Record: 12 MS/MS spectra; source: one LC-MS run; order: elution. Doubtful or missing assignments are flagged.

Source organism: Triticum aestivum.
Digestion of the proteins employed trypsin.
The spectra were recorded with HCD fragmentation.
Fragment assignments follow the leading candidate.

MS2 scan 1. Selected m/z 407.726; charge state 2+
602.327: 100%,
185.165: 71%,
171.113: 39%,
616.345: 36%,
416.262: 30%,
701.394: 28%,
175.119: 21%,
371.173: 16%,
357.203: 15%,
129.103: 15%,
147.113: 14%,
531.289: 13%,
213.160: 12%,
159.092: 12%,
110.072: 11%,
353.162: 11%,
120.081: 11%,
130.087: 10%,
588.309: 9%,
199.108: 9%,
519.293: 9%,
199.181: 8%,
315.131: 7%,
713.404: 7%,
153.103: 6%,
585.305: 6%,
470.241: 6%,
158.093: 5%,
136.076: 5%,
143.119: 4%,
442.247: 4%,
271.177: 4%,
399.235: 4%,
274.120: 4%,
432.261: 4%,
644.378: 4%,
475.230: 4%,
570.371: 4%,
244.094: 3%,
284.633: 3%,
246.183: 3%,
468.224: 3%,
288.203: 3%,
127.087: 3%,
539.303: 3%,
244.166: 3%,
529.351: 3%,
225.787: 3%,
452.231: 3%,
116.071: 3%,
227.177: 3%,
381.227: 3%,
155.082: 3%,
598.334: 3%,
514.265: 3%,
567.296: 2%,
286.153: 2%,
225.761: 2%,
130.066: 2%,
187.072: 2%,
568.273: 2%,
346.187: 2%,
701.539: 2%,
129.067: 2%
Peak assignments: y1-H2O at 129.103, y1-NH3 at 130.087, y1 at 147.113, immonium W at 159.092, a2 at 171.113, b2 at 199.108, y2 at 246.183, internal PSW-H2O at 353.162, y6 2+ at 357.203, internal PSW at 371.173, y3 at 432.261, internal PPSW at 468.224, internal PSWV at 470.241, y4 at 519.293, internal PPSWV at 567.296, y5-H2O at 598.334, y5 at 616.345, y6 at 713.404
Candidate peptides:
1. TPPSWVK (prob. 0.95)
Modifications: none
Intensity explained: 33%
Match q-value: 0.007

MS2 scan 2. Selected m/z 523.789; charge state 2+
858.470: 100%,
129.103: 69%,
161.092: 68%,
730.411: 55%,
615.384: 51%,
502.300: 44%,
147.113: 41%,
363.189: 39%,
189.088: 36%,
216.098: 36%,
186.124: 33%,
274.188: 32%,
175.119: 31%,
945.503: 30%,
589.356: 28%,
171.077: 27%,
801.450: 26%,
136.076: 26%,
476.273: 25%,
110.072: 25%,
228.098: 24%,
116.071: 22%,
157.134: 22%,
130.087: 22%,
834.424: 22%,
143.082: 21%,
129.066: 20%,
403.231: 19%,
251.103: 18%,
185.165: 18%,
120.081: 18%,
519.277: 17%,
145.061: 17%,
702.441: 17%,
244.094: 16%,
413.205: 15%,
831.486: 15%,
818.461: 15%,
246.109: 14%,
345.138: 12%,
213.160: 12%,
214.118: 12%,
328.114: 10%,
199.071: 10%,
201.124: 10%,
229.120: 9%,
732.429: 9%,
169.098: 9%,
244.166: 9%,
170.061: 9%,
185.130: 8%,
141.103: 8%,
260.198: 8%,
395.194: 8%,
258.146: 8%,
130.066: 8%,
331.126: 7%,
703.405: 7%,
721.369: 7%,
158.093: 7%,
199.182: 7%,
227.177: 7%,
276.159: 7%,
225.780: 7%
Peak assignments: y1-H2O at 129.103, y1-NH3 at 130.087, y1 at 147.113, b2-NH3 at 199.071, b2 at 216.098, y2-H2O at 258.146, y2 at 276.159, b3-NH3 at 328.114, b3 at 345.138, y3 at 363.189, y4 at 476.273, y5 at 589.356, y6 at 702.441, y7 at 831.486
Candidate peptides:
1. TNELIISEK (prob. 0.99)
Modifications: none
Intensity explained: 24%
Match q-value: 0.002
Looks chimeric with: TSGADLVEVR (2+, m/z 523.78): y1 at 175.119, b2 at 189.088, b3 at 246.109, y2 at 274.188, y3 at 403.231, y4 at 502.300, y5 at 615.384, y6 at 730.411, y7 at 801.450, y8 at 858.470, y9 at 945.503

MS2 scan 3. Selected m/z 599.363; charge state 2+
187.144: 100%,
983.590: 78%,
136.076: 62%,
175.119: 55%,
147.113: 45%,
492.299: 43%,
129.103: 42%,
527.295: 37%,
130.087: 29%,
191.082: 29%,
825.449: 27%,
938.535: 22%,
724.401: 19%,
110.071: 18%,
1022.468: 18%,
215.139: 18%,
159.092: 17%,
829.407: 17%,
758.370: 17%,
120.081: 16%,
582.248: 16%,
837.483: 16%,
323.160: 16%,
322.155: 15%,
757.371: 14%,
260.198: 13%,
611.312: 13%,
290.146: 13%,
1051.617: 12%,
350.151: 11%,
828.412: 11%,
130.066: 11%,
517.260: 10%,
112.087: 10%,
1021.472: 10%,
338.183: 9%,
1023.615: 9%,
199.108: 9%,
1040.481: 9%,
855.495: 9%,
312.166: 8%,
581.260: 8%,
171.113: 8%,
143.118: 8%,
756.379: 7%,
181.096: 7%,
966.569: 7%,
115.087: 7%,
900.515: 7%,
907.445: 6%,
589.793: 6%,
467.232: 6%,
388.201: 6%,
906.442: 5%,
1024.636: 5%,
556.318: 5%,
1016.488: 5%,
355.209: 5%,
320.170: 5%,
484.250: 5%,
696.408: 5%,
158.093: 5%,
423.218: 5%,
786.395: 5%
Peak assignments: immonium R-NH3 at 112.087, y1-H2O at 129.103, y1-NH3 at 130.087, y1 at 147.113, a2 at 187.144, b2 at 215.139, y2 at 260.198, y8 2+ at 492.299, internal PVREE at 611.312, b6 at 696.408, internal PVREEI at 724.401, b7 at 825.449, b8 at 938.535, y8-NH3 at 966.569, y8 at 983.590, a9 at 1023.615, b9 at 1051.617
Candidate peptides:
1. TLPVREEILK (prob. 0.75)

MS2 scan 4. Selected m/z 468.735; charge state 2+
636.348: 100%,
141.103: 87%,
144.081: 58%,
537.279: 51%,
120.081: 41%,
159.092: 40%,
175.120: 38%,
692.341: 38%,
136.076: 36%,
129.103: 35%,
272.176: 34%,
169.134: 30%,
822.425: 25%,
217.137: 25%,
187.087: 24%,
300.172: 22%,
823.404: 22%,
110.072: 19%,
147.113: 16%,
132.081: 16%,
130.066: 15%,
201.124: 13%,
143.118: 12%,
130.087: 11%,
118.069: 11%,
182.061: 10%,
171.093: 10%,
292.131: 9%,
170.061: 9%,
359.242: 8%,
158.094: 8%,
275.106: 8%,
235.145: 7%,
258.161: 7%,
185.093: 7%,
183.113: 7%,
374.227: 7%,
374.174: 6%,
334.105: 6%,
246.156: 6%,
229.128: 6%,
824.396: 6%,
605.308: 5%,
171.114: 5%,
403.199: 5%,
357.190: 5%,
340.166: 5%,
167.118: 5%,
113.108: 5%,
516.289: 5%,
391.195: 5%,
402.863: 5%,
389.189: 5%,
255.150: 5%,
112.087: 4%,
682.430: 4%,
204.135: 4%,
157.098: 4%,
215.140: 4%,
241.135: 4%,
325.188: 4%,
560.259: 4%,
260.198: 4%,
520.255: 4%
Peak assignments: immonium R-NH3 at 112.087, y1-NH3 at 158.094, y1 at 175.120, a2 at 217.137, y2-NH3 at 229.128, y2 at 246.156, y3 at 359.242, y5 at 605.308, y6 at 692.341
Candidate peptides:
1. IMSMDIAR (prob. 0.85)
Modifications: none
Intensity explained: 13%
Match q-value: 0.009

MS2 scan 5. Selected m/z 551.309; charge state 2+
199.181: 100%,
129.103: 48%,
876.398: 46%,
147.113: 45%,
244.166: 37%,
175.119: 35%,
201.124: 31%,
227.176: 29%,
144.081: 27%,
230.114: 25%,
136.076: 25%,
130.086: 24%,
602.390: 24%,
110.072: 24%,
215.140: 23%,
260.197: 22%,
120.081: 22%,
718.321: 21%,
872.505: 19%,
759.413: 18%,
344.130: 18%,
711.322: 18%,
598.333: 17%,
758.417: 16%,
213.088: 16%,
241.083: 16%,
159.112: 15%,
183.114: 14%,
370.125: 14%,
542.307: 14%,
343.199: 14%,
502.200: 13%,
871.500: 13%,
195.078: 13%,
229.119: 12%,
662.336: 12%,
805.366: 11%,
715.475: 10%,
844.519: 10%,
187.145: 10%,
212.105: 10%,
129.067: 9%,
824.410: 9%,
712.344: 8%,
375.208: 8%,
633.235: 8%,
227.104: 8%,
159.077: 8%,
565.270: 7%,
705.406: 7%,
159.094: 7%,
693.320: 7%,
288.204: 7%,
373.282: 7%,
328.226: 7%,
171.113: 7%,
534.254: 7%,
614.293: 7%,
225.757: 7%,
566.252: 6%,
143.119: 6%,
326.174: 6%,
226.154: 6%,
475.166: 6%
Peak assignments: y1-H2O at 129.103, y1-NH3 at 130.086, y1 at 147.113, a2 at 230.114, b2-NH3 at 241.083, y2 at 260.197, internal LTQ at 343.199, b3-NH3 at 370.125, y3 at 373.282, p-H2O 2+ at 542.307, y5 at 602.390, y6 at 715.475, b7-H2O at 824.410, y7 at 844.519
Candidate peptides:
1. QEELTQILK (prob. 0.95)
Modifications: none
Intensity explained: 26%
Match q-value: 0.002

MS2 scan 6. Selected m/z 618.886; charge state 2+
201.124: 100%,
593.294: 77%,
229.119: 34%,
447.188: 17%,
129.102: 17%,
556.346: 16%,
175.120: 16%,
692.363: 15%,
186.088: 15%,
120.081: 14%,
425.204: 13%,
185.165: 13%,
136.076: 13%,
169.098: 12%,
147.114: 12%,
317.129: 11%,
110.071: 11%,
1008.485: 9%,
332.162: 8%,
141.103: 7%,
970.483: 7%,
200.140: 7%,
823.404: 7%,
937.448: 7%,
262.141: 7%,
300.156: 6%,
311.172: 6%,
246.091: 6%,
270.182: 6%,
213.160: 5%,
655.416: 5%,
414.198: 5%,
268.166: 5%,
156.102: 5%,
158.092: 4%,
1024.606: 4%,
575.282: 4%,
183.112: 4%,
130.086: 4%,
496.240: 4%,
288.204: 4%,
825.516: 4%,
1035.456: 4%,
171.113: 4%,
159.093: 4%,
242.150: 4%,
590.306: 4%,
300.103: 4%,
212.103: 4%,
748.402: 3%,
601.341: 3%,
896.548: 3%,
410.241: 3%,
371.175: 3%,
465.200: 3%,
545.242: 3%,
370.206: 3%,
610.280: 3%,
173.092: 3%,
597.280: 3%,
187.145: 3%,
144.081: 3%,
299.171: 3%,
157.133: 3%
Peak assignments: y1-NH3 at 158.092, y1 at 175.120, a2 at 185.165, b2 at 213.160, y5 at 655.416, y7 at 825.516, y8 at 896.548, y9 at 1024.606
Candidate peptides:
1. VLQAAVRARPR (prob. 0.70)

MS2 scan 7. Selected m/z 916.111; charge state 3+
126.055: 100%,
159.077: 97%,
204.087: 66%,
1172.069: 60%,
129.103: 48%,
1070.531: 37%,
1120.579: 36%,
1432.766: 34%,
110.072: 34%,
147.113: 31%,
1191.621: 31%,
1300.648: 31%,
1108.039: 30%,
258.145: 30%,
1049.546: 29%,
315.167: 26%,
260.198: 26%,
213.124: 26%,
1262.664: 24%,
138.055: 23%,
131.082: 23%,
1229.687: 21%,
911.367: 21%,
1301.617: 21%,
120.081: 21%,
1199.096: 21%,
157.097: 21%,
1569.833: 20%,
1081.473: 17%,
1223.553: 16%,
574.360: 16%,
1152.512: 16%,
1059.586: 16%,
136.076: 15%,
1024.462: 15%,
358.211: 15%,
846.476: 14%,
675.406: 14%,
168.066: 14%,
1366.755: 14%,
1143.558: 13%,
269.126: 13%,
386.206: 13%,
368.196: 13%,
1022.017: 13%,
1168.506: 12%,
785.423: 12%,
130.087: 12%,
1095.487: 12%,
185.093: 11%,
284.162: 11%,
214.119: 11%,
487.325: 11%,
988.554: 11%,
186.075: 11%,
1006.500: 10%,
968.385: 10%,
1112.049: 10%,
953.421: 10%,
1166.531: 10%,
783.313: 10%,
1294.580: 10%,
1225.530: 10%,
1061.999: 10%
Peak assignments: nothing assigned
Candidate peptides: unassigned

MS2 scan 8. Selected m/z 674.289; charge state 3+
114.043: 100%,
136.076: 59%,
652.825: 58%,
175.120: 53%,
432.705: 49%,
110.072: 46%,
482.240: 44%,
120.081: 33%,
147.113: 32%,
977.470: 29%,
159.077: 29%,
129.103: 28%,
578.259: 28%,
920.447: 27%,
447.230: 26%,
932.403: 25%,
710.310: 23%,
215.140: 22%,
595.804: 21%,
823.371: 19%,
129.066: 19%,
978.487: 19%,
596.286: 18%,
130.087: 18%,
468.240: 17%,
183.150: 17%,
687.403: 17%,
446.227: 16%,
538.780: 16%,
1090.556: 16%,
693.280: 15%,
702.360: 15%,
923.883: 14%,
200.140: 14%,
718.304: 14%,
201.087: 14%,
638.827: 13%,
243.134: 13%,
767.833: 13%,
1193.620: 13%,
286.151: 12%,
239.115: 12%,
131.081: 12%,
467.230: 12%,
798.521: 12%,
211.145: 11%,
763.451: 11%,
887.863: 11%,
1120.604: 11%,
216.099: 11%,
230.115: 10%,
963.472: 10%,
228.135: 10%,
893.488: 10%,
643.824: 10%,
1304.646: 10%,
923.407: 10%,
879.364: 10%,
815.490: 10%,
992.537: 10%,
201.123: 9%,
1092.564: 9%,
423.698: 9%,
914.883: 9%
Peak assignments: nothing assigned
Candidate peptides: not identified

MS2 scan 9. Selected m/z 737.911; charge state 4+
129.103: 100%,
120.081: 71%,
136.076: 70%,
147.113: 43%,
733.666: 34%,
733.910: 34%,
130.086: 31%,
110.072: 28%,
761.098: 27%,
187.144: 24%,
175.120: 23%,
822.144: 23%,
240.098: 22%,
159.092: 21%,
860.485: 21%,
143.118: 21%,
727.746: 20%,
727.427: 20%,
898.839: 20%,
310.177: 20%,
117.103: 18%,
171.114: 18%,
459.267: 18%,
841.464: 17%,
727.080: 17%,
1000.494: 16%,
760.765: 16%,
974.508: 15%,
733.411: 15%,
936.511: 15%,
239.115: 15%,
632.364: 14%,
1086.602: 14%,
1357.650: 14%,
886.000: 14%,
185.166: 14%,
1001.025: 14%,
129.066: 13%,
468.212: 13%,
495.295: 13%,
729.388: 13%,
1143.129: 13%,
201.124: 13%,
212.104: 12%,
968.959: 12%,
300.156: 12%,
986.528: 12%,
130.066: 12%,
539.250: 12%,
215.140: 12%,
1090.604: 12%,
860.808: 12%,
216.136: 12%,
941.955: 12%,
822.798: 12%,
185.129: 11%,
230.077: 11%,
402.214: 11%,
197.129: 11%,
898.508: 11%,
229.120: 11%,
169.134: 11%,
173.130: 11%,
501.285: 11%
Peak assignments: nothing assigned
Candidate peptides: none found

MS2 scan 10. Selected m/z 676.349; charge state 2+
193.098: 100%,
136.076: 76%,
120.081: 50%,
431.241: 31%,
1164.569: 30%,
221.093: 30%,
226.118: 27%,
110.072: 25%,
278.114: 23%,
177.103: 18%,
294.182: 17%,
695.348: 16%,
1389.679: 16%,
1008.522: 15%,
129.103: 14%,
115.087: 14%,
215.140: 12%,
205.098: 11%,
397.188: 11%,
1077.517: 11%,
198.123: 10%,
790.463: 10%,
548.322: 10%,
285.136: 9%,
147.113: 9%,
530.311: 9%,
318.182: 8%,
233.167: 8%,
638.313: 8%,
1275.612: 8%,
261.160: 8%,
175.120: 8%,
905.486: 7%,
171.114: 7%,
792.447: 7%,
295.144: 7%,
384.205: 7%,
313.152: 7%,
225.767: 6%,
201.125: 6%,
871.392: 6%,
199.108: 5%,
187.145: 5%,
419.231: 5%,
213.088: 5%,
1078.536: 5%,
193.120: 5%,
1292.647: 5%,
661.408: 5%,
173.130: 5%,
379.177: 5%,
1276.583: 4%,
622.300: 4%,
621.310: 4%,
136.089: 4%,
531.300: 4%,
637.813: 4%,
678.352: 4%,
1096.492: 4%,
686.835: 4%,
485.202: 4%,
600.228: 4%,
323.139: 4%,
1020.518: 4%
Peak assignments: immonium Y at 136.076, y1 at 175.120, b2-H2O at 213.088, y4-H2O at 530.311, y4-NH3 at 531.300, y4 at 548.322, y5 at 661.408, y6 at 792.447, y8 at 1008.522
Candidate peptides:
1. ETISEMLPYLR (prob. 0.90)
Modifications: none
Intensity explained: 17%
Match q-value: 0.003

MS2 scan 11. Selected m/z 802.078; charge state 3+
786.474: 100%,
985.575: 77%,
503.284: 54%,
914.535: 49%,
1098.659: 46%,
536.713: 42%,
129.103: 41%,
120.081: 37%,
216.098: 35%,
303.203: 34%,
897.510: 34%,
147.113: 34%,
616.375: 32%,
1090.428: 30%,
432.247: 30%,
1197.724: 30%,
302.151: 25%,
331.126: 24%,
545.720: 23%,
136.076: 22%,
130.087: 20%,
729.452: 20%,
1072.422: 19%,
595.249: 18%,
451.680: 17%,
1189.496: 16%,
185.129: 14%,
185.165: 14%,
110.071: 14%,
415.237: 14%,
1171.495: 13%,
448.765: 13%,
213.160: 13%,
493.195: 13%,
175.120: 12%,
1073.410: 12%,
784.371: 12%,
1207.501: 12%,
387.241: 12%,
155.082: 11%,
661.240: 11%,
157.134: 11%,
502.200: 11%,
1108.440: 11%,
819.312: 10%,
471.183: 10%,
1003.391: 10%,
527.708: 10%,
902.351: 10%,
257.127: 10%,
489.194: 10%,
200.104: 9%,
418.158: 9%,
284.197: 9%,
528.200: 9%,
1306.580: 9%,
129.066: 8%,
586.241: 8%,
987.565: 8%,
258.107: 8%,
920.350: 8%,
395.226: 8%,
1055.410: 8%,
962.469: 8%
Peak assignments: nothing assigned
Candidate peptides: unidentified

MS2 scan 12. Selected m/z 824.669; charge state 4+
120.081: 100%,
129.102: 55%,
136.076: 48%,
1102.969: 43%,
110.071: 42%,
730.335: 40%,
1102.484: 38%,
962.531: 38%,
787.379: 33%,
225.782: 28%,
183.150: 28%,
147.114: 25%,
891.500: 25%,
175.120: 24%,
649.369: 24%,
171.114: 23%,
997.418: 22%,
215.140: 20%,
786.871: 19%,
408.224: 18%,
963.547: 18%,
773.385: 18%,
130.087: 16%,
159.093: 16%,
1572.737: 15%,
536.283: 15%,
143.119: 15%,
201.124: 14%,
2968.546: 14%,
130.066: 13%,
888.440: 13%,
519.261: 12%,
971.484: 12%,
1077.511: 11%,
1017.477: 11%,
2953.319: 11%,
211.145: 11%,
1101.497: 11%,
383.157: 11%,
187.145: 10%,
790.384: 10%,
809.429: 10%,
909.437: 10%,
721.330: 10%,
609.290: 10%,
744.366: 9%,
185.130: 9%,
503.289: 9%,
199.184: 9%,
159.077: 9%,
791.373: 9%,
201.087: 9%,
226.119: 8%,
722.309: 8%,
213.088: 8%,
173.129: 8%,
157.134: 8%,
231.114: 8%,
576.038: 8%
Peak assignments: immonium H at 110.071, immonium F at 120.081, y1-H2O at 129.102, y1-NH3 at 130.087, y1 at 147.114, internal IA-CO at 157.134, internal LP-CO at 183.150, internal IA at 185.130, internal TI-CO at 187.145, internal AE at 201.087, a2 at 201.124, internal LP at 211.145, internal PD at 213.088, internal TI at 215.140, y3 at 408.224, y4-NH3 at 519.261, y4 at 536.283, b6 at 609.290, y5 at 649.369, b14-H2O 2+ at 721.330, b14 2+ at 730.335, b15 2+ at 786.871, b15 2+ isotope at 787.379, b9 at 888.440, y7 at 891.500, y8 at 962.531, b10 at 1017.477, b21-NH3 2+ at 1102.484, b15 at 1572.737
Candidate peptides:
1. LDGVHSHAAEAQQDLPDSTFTIAELIQNFK (prob. 0.90)
Modifications: none
Intensity explained: 60%
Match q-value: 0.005